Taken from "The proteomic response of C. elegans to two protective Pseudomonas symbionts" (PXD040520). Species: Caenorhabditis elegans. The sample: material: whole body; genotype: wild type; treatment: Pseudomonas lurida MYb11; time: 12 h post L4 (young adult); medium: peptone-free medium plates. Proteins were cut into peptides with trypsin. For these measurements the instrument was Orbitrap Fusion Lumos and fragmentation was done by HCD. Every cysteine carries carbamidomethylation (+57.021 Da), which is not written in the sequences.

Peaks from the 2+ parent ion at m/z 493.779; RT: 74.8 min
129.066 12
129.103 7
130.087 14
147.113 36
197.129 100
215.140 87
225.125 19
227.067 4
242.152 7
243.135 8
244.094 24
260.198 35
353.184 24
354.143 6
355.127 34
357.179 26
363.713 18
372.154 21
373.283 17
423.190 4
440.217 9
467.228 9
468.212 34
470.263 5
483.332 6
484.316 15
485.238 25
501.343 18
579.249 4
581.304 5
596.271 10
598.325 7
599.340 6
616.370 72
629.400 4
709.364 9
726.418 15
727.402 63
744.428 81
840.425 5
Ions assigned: 147.113: y1; 260.198: y2; 373.283: y3; 501.343: y4; 616.370: y5; 744.428: y6; 243.135: b2; 129.103: y1-H2O; 130.087: y1-NH3; 483.332: y4-H2O; 484.316: y4-NH3; 599.340: y5-NH3; 726.418: y6-H2O; 727.402: y6-NH3; 363.713: y6-H2O++; 225.125: b2-H2O; 353.184: b3-H2O; 468.212: b4-H2O; 596.271: b5-H2O; 215.140: a2; 242.152: internal IQ; 244.094: internal QD; 357.179: internal IQD; 372.154: internal QDQ; 470.263: internal DQLI; 485.238: internal IQDQ
Suggested sequence: EIQDQLIK (firm)
Mods: none | Molecular formula: C43H75N11O15 | Calculated monoisotopic mass: 985.5444 Da | Matched intensity: 77% | Cleavages seen: 6 of 7 | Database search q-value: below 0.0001 | Source protein: Probable arginine kinase F46H5.3 (F46H5.3, Q10454) | Position in protein: 217-224 | Protein's organism: Caenorhabditis elegans | Residues whose order the peaks leave open: E1-I2